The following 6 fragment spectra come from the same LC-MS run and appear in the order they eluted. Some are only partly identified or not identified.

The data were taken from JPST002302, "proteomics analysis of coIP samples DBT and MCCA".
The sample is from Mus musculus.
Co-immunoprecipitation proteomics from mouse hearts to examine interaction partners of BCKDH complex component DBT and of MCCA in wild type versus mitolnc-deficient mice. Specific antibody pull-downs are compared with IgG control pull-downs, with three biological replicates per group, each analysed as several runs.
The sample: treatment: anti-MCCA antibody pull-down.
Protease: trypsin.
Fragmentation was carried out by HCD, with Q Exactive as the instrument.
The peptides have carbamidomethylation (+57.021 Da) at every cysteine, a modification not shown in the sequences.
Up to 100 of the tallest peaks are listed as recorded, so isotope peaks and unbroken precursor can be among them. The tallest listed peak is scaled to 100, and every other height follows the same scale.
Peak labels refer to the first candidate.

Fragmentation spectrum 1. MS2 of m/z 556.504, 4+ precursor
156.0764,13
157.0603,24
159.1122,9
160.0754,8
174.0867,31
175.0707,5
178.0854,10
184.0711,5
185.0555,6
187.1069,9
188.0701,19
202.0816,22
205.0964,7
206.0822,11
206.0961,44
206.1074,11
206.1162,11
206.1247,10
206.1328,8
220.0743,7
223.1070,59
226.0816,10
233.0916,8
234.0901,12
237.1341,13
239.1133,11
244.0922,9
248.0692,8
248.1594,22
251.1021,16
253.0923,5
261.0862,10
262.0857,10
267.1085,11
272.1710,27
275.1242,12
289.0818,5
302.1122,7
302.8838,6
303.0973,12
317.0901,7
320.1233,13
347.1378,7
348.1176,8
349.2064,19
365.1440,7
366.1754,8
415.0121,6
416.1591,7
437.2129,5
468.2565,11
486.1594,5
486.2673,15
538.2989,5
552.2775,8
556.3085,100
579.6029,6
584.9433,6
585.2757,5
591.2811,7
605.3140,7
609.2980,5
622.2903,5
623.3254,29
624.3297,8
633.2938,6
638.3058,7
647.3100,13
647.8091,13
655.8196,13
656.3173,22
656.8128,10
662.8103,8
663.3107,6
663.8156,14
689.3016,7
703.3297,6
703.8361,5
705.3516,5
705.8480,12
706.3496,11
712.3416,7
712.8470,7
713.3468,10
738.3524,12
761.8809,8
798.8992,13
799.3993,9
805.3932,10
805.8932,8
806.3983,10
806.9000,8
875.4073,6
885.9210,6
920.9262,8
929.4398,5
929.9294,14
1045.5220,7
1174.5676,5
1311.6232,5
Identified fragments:
  174.09 a2
  184.07 b2-H2O
  185.06 b2-NH3
  202.08 b2
  248.16 y2
  347.14 b3-H2O
  348.12 b3-NH3
  349.21 y3
  365.14 b3
  366.18 int VHE
  437.21 int HEGL
  468.26 y4-H2O
  486.27 y4
  591.28 y15³⁺
  605.31 y5-H2O
  623.33 y5
  624.33 y5 isotope
  663.82 y11²⁺
  713.35 y12²⁺
  806.40 y14²⁺
  806.90 y14²⁺ isotope
  920.93 y16-H2O²⁺
  929.93 y16²⁺
Rank 1: NSYSCSVVHEGLH[+15.9949]NHHTTK
Confidence: likely
Could also be: none close
Observed mass: 2221.987 Da

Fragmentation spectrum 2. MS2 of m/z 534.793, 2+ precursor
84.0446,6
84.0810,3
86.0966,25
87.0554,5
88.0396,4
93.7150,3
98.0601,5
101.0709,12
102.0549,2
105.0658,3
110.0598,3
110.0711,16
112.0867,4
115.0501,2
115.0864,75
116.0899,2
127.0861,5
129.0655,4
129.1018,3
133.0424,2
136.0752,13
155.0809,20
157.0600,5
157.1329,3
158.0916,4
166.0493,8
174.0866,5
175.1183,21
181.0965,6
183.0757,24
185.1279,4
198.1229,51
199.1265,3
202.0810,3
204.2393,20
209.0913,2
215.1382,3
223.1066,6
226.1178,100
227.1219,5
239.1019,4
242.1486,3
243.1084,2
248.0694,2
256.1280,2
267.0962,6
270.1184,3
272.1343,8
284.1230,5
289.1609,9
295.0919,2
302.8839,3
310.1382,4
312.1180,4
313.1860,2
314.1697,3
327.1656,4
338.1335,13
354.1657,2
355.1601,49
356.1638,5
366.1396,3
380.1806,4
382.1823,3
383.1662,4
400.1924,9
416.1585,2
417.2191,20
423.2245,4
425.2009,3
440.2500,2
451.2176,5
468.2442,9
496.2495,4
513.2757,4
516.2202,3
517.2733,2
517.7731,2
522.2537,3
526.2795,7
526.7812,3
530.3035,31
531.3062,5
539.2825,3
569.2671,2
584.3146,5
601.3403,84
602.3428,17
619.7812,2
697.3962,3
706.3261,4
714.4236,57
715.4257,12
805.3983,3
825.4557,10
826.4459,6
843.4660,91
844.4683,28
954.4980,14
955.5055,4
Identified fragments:
  84.04 immonium E-H2O
  86.10 immonium L/I
  87.06 immonium N
  98.06 b1
  101.07 immonium Q
  102.05 immonium E
  112.09 immonium R-NH3
  157.13 int IA-CO
  158.09 y1-NH3
  175.12 y1
  185.13 int IA
  198.12 a2
  199.13 a2 isotope
  209.09 b2-NH3
  226.12 b2
  227.12 b2 isotope
  242.15 int LQ
  243.11 int QN
  272.13 y2-NH3
  289.16 y2
  313.19 int ALQ
  314.17 int EIA
  327.17 a3
  338.13 b3-NH3
  355.16 b3
  356.16 b3 isotope
  400.19 y3-NH3
  417.22 y3
  440.25 a4
  451.22 b4-NH3
  468.24 b4
  513.28 y4-NH3
  522.25 b5-NH3
  526.28 precursor-NH3²⁺
  526.78 precursor-NH3²⁺ isotope
  530.30 y4
  531.31 y4 isotope
  539.28 b5
  584.31 y5-NH3
  601.34 y5
  602.34 y5 isotope
  697.40 y6-NH3
  714.42 y6
  715.43 y6 isotope
  825.46 y7-H2O
  826.45 y7-NH3
  843.47 y7
  844.47 y7 isotope
  954.50 y8-NH3
  955.51 y8-NH3 isotope
Rank 1: [+26.0157]-AQEIALQNR
Confidence: very likely
Could also be: none close
Explained intensity: 71%; Bonds covered: 8 of 8; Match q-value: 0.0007; Observed mass: 1067.571 Da

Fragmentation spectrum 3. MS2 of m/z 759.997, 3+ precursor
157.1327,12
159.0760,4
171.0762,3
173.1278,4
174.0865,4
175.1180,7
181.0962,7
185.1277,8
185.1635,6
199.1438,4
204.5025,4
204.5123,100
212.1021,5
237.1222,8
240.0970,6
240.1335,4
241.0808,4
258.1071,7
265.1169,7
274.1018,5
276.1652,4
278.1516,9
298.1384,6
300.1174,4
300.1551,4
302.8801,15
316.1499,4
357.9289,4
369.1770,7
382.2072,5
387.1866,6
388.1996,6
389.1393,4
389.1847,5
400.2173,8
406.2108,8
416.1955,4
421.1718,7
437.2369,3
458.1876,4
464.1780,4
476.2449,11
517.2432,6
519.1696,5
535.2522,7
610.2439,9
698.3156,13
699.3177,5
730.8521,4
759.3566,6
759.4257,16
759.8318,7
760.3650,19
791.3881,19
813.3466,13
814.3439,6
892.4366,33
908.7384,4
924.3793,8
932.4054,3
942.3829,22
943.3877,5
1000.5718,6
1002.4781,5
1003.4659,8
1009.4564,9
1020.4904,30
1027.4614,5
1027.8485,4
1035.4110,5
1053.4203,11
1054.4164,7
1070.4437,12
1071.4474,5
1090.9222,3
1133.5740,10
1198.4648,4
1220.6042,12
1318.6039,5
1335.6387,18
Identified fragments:
  274.10 int DSA
  278.15 y2
  300.12 int PDS
  382.21 b4-H2O
  388.20 y3-H2O
  389.18 y3-NH3
  400.22 b4
  406.21 y3
  421.17 int YQE
  458.19 int PDSAS
  517.24 y4-H2O
  535.25 y4
  698.32 y5
  699.32 y5 isotope
  813.35 y6
  814.34 y6 isotope
  924.38 y7-H2O
  942.38 y7
  943.39 y7 isotope
  1027.46 b11-H2O
  1053.42 y8-NH3
  1054.42 y8-NH3 isotope
  1070.44 y8
  1071.45 y8 isotope
Rank 1: LGTQPDSASSTYQEN[+0.9840]YEQMK
Confidence: very likely
Could also be: none close
Explained intensity: 26%; Bonds covered: 8 of 19; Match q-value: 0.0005; Observed mass: 2276.969 Da

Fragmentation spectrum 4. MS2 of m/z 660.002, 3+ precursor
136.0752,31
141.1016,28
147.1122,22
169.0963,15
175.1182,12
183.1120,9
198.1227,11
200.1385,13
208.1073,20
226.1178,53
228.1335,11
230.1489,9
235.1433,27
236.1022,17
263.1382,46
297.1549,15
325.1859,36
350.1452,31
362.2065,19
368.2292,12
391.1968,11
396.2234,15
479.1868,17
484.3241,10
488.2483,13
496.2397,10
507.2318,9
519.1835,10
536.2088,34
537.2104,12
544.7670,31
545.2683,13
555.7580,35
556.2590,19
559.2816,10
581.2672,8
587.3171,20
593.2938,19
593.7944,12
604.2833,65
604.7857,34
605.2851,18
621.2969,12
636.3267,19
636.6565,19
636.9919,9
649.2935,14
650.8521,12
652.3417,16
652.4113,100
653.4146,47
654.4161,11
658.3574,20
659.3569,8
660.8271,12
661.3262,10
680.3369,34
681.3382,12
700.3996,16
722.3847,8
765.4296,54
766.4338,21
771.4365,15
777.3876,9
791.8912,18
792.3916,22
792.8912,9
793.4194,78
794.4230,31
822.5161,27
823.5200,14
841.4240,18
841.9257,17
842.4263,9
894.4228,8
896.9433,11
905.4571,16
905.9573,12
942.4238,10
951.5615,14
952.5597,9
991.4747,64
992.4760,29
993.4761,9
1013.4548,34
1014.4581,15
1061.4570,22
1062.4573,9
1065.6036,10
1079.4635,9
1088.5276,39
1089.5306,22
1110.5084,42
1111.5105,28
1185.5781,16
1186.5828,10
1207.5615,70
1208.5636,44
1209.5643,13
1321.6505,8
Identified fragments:
  136.08 immonium Y
  141.10 a2
  147.11 y1
  169.10 b2
  297.15 b3
  325.19 int PQV
  362.21 int VYV
  368.23 a4
  391.20 int QVY
  396.22 b4
  488.25 int PQVY
  507.23 y8²⁺
  555.76 y9²⁺
  556.26 y9²⁺ isotope
  559.28 b5
  587.32 int PQVYV
  604.28 y10²⁺
  604.79 y10²⁺ isotope
  605.29 y10²⁺ 2nd isotope
  636.33 y16³⁺
  636.66 y16³⁺ isotope
  636.99 y16³⁺ 2nd isotope
  658.36 b6
  659.36 b6 isotope
  700.40 int PQVYVL
  771.44 b7
  791.89 y13²⁺
  792.39 y13²⁺ isotope
  792.89 y13²⁺ 2nd isotope
  841.42 y14²⁺
  841.93 y14²⁺ isotope
  842.43 y14²⁺ 2nd isotope
  896.94 y15-NH3²⁺
  905.46 y15²⁺
  905.96 y15²⁺ isotope
  1013.45 y8
  1014.46 y8 isotope
  1110.51 y9
  1111.51 y9 isotope
  1207.56 y10
  1208.56 y10 isotope
  1209.56 y10 2nd isotope
Rank 1: APQVYVLPPPEEEMTKK + a sodium ion in place of a proton (+21.982 Da) (site open)
Confidence: very likely
Could also be: none close
Observed mass: 1976.984 Da

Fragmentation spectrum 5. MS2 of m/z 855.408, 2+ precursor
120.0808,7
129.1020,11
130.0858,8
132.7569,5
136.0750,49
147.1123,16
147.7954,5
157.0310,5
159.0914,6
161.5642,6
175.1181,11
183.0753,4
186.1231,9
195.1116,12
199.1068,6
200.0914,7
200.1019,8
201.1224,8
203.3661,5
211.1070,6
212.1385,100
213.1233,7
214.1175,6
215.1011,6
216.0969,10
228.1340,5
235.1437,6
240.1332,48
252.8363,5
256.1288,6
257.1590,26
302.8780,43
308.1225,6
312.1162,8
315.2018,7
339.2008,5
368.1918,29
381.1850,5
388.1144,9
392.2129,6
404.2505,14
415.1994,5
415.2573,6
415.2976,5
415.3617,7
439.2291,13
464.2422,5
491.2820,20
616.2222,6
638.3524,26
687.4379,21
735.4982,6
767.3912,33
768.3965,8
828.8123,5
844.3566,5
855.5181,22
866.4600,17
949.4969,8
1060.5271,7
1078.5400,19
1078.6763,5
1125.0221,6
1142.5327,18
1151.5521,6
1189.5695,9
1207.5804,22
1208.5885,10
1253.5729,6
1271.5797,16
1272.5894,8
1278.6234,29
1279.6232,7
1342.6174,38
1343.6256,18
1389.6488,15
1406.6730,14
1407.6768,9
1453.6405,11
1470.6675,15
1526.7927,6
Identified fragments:
  120.08 immonium F
  129.10 y1-H2O
  130.09 y1-NH3
  147.11 y1
  200.10 int QA
  212.14 a2
  228.13 int VQ
  240.13 b2
  368.19 b3
  404.25 y4
  439.23 b4
  491.28 y5
  638.35 y6
  767.39 y7
  768.40 y7 isotope
  844.36 b7
  866.46 y8
  949.50 y9-CH4SO
  1078.54 y10-CH4SO
  1142.53 y10
  1207.58 y11-CH4SO
  1208.59 y11-CH4SO isotope
  1253.57 y11-H2O
  1271.58 y11
  1272.59 y11 isotope
  1278.62 y12-CH4SO
  1279.62 y12-CH4SO isotope
  1342.62 y12
  1343.63 y12 isotope
  1406.67 y13-CH4SO
  1407.68 y13-CH4SO isotope
  1453.64 y13-NH3
  1470.67 y13
Rank 1: [+26.0157]-NVQAEEM[+15.9949]VEFSSGLK
Confidence: very likely
Could also be: none close
Explained intensity: 58%; Bonds covered: 10 of 14; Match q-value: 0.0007; Observed mass: 1708.801 Da

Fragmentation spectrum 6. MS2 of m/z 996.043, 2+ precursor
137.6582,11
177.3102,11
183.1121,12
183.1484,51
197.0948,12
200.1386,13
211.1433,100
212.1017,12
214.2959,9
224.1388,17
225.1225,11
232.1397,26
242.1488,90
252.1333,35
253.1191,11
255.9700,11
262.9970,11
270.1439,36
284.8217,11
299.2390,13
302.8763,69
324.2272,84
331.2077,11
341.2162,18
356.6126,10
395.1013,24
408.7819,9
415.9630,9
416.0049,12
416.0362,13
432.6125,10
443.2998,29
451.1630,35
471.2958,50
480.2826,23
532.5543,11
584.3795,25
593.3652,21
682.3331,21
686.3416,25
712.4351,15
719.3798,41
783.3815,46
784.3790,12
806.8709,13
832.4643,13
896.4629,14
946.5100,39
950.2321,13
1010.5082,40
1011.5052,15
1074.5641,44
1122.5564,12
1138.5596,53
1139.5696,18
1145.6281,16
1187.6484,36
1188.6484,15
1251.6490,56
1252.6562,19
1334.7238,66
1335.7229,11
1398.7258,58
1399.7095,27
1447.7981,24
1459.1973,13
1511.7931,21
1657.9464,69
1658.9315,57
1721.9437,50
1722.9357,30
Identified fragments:
  232.14 y2
  242.15 a2
  252.13 b2-H2O
  253.12 b2-NH3
  270.14 b2
  324.23 int IPL
  331.21 y3
  471.30 int PLLF
  480.28 b4
  584.38 int PLLFL
  593.37 b5
  682.33 y6
  712.44 int PLLFLQ
  719.38 y7-CH4SO
  783.38 y7
  784.38 y7 isotope
  832.46 y8-CH4SO
  896.46 y8
  946.51 y9-CH4SO
  1010.51 y9
  1011.51 y9 isotope
  1074.56 y10-CH4SO
  1138.56 y10
  1139.57 y10 isotope
  1187.65 y11-CH4SO
  1188.65 y11-CH4SO isotope
  1251.65 y11
  1252.66 y11 isotope
  1334.72 y12-CH4SO
  1335.72 y12-CH4SO isotope
  1398.73 y12
  1447.80 y13-CH4SO
  1511.79 y13
  1657.95 y15-CH4SO
  1721.94 y15
  1722.94 y15 isotope
Rank 1: [+42.0106]-NIPLLFLQNITGFM[+15.9949]VGR
Confidence: likely
Could also be: none close
Observed mass: 1990.071 Da